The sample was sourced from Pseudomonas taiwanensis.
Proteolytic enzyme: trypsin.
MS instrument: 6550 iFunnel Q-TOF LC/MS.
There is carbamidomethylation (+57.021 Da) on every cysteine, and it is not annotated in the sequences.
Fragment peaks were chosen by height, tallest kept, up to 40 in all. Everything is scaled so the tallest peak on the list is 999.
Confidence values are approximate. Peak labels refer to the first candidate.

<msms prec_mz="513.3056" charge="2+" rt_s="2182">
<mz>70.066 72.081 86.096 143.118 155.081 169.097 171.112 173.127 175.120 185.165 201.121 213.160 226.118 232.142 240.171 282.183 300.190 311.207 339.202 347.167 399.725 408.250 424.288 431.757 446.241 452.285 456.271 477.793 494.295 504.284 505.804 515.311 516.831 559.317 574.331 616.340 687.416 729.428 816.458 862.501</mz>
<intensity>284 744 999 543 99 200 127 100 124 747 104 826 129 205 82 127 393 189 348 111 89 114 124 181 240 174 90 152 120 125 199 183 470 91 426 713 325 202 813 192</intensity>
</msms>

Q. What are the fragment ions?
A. [(175.120, "y1+"), (232.142, "y2+"), (574.331, "y6+"), (687.416, "y7+"), (477.793, "y10++"), (169.097, "b2+"), (226.118, "b3+"), (339.202, "b4+"), (452.285, "b5+"), (311.207, "a4+"), (70.066, "immonium P"), (86.096, "immonium L/I")]

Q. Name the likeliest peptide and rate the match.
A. APGIIGAITGR
Match probability: 99%

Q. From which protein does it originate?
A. 1-(5-phosphoribosyl)-5-[(5-phosphoribosylamino)methylideneamino] imidazole-4-carboxamide isomerase (hisA, A0ABR6V9Y5), residues 214 to 224.